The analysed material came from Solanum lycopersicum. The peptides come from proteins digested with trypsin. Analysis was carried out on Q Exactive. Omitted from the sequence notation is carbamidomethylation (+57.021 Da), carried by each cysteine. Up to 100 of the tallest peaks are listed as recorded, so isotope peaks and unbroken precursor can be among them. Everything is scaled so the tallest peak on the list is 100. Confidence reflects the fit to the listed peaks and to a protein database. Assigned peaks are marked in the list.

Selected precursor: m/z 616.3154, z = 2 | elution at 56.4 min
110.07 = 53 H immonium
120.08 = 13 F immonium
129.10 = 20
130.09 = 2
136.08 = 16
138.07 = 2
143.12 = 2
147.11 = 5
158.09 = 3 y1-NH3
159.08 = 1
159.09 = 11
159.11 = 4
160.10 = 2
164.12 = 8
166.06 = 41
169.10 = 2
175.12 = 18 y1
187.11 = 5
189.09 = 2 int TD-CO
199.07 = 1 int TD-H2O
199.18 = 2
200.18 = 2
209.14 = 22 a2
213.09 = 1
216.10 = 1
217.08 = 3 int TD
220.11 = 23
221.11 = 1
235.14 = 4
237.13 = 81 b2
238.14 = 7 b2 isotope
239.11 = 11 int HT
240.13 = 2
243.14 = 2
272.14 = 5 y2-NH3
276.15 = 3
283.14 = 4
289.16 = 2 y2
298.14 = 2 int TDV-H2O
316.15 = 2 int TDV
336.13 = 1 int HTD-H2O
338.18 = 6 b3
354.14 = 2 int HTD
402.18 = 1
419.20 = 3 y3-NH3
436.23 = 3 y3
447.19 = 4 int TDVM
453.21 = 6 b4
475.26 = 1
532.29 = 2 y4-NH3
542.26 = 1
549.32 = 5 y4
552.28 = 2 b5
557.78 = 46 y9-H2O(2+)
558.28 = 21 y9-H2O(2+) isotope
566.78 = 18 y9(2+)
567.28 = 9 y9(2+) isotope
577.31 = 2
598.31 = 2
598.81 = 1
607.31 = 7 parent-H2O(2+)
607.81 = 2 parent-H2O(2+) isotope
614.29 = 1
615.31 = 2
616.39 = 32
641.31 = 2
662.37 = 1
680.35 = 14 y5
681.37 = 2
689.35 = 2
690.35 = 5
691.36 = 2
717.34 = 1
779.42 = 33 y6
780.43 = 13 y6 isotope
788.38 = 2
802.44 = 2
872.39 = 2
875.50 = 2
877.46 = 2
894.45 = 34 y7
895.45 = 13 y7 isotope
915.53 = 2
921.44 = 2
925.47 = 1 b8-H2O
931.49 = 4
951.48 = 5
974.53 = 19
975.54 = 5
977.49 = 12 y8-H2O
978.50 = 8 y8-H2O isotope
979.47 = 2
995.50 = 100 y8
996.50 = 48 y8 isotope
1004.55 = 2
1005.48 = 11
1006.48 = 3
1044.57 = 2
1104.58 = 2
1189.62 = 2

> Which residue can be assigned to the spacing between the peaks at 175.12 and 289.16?
Peak-to-peak difference 114.04; matches asparagine (N), residue mass 114.04.

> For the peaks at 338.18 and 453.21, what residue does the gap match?
Gap: 115.03 | Match: aspartate (D) | Residue mass: 115.03

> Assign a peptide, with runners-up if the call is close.
VHTDVMLFNR
Chance of being right: 0.99

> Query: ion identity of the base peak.
The peak at m/z 995.50 comes from y8, that is, the last 8 residues (TDVMLFNR), charge 1+.

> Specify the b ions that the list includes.
b2, b3, b4 and b5.